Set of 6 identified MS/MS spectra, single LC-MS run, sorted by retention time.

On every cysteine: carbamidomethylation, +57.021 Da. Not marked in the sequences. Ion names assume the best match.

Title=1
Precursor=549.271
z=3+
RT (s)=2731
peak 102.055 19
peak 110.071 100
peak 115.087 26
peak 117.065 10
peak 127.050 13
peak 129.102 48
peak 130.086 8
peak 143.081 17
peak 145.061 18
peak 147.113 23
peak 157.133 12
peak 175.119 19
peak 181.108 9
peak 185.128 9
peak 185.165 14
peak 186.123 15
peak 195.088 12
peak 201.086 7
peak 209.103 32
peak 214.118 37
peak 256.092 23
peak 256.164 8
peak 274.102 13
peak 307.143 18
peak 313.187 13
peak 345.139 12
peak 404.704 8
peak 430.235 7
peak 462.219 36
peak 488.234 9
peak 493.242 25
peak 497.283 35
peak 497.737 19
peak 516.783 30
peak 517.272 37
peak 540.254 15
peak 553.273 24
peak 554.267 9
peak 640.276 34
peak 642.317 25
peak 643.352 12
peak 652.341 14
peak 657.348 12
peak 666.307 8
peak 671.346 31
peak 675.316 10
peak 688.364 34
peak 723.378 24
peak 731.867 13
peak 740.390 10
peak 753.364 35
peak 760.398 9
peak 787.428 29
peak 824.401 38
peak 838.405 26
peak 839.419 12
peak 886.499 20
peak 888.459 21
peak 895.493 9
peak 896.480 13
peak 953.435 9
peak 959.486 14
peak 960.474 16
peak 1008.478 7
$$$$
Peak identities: {"175.119": "y1", "553.273": "y5", "652.341": "y6", "723.378": "y7", "838.405": "y8", "488.234": "y9(2+)", "671.346": "b6", "404.704": "b7(2+)", "462.219": "b8(2+)", "497.737": "b9(2+)", "540.254": "b5-H2O", "643.352": "a6", "110.071": "imm(H)"}
Peptide: RQDGTLHDAVASYGR - high
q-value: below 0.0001
Residues the ladder does not order: R1-L6, A11-G14
Apparently also in the isolation window: GSEALM[+15.9949]SVCK (2+, m/z 549.25): b2 145.061, y1 147.113, b3 274.102, y2 307.143, b4 345.139, y4 493.242, y5 640.276, y6 753.364, y7 824.401

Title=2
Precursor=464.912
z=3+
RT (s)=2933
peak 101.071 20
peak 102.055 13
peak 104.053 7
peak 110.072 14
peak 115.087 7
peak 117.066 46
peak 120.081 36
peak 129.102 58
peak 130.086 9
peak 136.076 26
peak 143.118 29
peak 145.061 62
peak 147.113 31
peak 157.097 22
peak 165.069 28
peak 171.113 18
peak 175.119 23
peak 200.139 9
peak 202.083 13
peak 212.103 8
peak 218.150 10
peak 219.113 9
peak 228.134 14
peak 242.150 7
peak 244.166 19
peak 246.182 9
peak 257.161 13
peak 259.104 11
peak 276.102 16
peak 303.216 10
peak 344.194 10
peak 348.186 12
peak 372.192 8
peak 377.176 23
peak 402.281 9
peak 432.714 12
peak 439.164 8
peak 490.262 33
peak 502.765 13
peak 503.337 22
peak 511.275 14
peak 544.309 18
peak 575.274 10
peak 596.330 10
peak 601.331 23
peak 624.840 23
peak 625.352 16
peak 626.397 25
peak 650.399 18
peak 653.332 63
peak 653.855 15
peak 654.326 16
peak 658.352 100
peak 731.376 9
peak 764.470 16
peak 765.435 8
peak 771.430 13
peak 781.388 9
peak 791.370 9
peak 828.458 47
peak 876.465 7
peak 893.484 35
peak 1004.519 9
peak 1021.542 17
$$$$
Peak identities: {"147.113": "y1", "303.216": "y2", "402.281": "y3", "650.399": "y5", "893.484": "y7", "1021.542": "y8", "511.275": "y8(2+)", "596.330": "y10(2+)", "624.840": "y11(2+)", "145.061": "b2", "202.083": "b3", "259.104": "b4", "372.192": "b5", "129.102": "y1-H2O", "130.086": "y1-NH3", "876.465": "y7-NH3", "1004.519": "y8-NH3", "502.765": "y8-NH3(2+)", "117.066": "a2", "344.194": "a5", "228.134": "int. GGL", "101.071": "imm(Q)", "102.055": "imm(E)", "120.081": "imm(F)"}
Peptide: SGGGLQENFTVRK - very high
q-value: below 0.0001
Residues the ladder does not order: S1-G2, E7-N8, F9-T10
Apparently also in the isolation window: VGIGGPVGSGK (2+, m/z 464.27): b2 157.097, y4 348.186, y6 544.309, y7 601.331, y8 658.352, y10 828.458

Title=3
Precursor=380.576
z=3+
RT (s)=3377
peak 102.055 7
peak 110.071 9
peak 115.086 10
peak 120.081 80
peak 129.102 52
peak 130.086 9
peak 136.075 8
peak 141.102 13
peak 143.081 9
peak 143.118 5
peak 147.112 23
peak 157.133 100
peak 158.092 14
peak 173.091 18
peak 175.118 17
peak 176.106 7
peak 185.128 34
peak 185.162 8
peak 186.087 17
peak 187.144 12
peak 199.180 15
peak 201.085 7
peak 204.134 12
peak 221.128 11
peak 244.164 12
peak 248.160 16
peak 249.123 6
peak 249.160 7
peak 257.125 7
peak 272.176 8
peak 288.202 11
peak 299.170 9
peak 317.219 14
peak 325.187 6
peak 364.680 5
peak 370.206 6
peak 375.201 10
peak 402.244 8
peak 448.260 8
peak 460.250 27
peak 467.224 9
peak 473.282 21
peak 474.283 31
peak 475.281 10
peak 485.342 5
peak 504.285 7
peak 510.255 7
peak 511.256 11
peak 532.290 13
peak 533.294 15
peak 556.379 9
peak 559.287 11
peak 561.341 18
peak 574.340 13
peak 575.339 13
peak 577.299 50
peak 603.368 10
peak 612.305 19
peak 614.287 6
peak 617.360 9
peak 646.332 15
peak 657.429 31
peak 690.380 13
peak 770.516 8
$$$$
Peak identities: {"147.112": "y1", "244.164": "y2", "485.342": "y4", "556.379": "y5", "657.429": "y6", "770.516": "y7", "185.128": "b2", "299.170": "b3", "370.206": "b4", "129.102": "y1-H2O", "130.086": "y1-NH3", "157.133": "a2", "257.125": "int. ANA"}
Peptide: LANAITALKPK - very high
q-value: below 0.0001
Residues the ladder does not order: L1-A2, L8-K9

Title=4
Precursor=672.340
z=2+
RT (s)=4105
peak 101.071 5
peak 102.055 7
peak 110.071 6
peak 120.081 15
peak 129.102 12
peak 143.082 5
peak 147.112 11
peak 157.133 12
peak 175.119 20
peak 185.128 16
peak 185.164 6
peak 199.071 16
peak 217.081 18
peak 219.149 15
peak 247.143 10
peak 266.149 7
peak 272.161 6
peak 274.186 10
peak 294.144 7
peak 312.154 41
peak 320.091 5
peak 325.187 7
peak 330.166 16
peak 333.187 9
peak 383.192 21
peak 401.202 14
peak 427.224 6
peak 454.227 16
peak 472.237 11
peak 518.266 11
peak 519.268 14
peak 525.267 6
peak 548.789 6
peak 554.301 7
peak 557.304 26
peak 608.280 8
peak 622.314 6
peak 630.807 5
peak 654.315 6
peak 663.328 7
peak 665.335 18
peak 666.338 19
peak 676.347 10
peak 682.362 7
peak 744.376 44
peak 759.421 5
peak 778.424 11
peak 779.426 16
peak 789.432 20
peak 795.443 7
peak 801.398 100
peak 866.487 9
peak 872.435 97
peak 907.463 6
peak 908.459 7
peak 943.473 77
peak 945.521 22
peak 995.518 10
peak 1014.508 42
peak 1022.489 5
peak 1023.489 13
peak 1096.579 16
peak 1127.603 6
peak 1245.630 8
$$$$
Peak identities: {"175.119": "y1", "333.187": "y3", "519.268": "y4", "744.376": "y6", "801.398": "y7", "872.435": "y8", "943.473": "y9", "1014.508": "y10", "217.081": "b2", "330.166": "b3", "401.202": "b4", "472.237": "b5", "199.071": "b2-H2O", "312.154": "b3-H2O", "383.192": "b4-H2O", "454.227": "b5-H2O", "525.267": "b6-H2O", "102.055": "a1", "663.328": "parent-H2O(2+)", "143.082": "int. AA", "157.133": "int. LA-CO", "185.128": "int. LA", "272.161": "int. SLA", "101.071": "imm(Q)"}
Peptide: ESLAAAGPQWSAR - very high
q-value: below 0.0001
Residues the ladder does not order: E1-S2, P8-Q9, S11-A12

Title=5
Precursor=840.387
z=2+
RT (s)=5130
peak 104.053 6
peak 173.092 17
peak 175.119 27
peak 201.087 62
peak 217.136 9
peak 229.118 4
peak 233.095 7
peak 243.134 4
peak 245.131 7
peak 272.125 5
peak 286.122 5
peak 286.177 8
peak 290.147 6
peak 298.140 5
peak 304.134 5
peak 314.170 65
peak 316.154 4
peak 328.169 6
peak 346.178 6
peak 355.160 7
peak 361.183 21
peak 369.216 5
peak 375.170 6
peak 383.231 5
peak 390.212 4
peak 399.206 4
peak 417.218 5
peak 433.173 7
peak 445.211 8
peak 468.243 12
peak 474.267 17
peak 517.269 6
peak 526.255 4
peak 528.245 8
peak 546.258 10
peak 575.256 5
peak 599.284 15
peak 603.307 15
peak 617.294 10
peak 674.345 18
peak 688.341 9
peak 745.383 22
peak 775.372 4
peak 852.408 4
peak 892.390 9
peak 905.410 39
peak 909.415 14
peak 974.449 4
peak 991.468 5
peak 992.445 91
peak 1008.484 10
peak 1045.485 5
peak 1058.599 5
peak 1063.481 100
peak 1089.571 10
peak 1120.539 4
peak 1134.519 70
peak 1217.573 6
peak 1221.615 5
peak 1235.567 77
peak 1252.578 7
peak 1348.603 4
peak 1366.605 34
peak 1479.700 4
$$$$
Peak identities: {"175.119": "y1", "290.147": "y2", "361.183": "y3", "474.267": "y4", "603.307": "y5", "674.345": "y6", "745.383": "y7", "905.410": "y8", "992.445": "y9", "1063.481": "y10", "1134.519": "y11", "1235.567": "y12", "1366.605": "y13", "1479.700": "y14", "201.087": "b2", "314.170": "b3", "445.211": "b4", "546.258": "b5", "617.294": "b6", "1348.603": "y13-H2O", "528.245": "b5-H2O", "599.284": "b6-H2O", "173.092": "a2", "286.177": "a3", "417.218": "a4", "217.136": "int. IM-CO", "233.095": "int. MT", "243.134": "int. EI", "245.131": "int. IM", "272.125": "int. AAE", "286.122": "int. MTA-H2O", "304.134": "int. MTA", "328.169": "int. IMT-H2O", "346.178": "int. IMT", "375.170": "int. MTAA", "104.053": "imm(M)"}
Peptide: AEIMTAASCAAEIADR - very high
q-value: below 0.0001
Residues the ladder does not order: A1-E2

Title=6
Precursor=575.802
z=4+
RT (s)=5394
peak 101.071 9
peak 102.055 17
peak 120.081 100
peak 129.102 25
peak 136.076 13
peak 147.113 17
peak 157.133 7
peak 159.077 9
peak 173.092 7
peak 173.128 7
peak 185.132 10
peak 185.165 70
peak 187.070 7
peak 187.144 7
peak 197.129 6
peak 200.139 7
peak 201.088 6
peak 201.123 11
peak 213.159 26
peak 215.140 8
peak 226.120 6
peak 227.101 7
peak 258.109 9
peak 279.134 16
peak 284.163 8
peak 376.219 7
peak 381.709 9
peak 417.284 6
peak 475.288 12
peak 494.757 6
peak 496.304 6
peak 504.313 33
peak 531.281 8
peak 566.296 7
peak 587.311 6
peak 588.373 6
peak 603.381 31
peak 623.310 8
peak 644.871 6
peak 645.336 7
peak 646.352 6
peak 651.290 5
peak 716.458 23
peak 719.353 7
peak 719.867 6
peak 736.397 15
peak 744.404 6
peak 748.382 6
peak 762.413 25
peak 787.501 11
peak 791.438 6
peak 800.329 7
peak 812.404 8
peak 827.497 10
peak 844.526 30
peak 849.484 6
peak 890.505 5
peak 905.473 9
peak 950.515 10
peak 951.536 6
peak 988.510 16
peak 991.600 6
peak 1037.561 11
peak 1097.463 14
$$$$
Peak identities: {"147.113": "y1", "417.284": "y4", "504.313": "y5", "603.381": "y6", "716.458": "y7", "787.501": "y8", "844.526": "y9", "991.600": "y10", "496.304": "y10(2+)", "644.871": "y13(2+)", "213.159": "b2", "129.102": "y1-H2O", "827.497": "y9-NH3", "185.165": "a2", "159.077": "int. SA", "173.092": "int. EA-CO", "173.128": "int. LS-CO", "200.139": "int. AK", "201.088": "int. EA", "201.123": "int. LS", "227.101": "int. EP", "102.055": "imm(E)", "120.081": "imm(F)"}
Peptide: VLSDM[+15.9949]AIHEPEAFGALVSAAKK - high
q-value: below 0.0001
Residues the ladder does not order: V1-L2, S3-E9, P10-A12, A19-K21

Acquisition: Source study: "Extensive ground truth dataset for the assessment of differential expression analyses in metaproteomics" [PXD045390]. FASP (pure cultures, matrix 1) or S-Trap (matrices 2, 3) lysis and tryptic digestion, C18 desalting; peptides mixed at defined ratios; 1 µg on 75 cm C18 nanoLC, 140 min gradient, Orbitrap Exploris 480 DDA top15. enzyme=trypsin. Instrument used: Orbitrap Exploris 480. Fragmentation used: HCD.